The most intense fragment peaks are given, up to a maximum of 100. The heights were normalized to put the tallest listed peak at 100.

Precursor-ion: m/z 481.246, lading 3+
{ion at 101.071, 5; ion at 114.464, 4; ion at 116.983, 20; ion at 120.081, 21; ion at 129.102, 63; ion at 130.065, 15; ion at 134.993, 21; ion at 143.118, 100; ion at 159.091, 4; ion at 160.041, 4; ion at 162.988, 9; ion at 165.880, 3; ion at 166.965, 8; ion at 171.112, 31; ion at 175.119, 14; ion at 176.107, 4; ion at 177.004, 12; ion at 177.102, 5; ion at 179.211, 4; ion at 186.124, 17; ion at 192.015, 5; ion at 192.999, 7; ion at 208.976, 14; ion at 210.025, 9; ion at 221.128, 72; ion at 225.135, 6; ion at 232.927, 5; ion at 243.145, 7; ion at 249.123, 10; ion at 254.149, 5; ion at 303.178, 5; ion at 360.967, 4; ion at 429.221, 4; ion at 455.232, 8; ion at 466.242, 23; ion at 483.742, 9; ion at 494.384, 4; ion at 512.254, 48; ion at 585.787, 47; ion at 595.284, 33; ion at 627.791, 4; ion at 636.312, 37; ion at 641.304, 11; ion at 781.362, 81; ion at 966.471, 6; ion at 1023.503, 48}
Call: AVTFGGKWEYQR
Confidence in the match: firm
Other contenders: nothing close
Modified residues: none | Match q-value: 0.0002 | Observed mass: 1440.716 Da
Labelled peaks:
mz,ion
143.118,a2
781.362,y5
221.128,internal TF-CO
512.254,y8 2+
1023.503,y8
585.787,y9 2+
636.312,y10 2+
595.284,y4
171.112,b2
466.242,y3
120.081,immonium F
186.124,internal GK
175.119,y1
249.123,internal TF
483.742,y7 2+
455.232,y6 2+
243.145,internal GGK
966.471,y7
254.149,b3-H2O
101.071,immonium Q
303.178,y2
429.221,internal GGKW
159.091,immonium W

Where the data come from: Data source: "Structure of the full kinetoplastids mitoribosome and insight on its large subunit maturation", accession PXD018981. Species in the dataset: Leishmania tarentolae and Trypanosoma cruzi cruzi. Protease for the digest: trypsin. The data come from Q Exactive.